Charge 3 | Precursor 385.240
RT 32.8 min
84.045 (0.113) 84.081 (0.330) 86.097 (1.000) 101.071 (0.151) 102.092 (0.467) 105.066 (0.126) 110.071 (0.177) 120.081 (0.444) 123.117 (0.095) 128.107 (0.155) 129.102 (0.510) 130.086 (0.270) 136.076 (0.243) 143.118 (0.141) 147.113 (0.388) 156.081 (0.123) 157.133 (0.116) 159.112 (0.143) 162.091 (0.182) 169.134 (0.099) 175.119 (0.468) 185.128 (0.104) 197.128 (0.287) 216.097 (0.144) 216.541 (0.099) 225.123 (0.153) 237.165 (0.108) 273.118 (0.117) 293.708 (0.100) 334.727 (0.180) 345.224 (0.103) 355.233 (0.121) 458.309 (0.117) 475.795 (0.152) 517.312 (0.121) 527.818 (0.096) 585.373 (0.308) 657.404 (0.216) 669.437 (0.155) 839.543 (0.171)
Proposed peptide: VSQGLGLRPVK, probable
Mods: none
Theoretical neutral mass: 1152.6979 Da
Share of listed intensity explained: 42%
Precursor neutral mass: 1152.698 Da
Peak labels: 147.113 [y1+]; 669.437 [y6+]; 839.543 [y8+]; 527.818 [y10++]; 129.102 [y1-H2O+]; 130.086 [y1-NH3+]; 475.795 [y9-NH3++]; 159.112 [a2+]; 273.118 [internal-SQG]; 84.045 [Imm-Q-NH3]; 84.081 [Imm-K-NH3]; 86.097 [Imm-L/I]; 101.071 [Imm-Q]

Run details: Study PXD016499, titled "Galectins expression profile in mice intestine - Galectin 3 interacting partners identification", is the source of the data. Sample source (organism): Mus musculus. Sample details: strain: C57BL/6; material: jejunum enterocytes. enzyme=trypsin. Method used for fragmentation: HCD.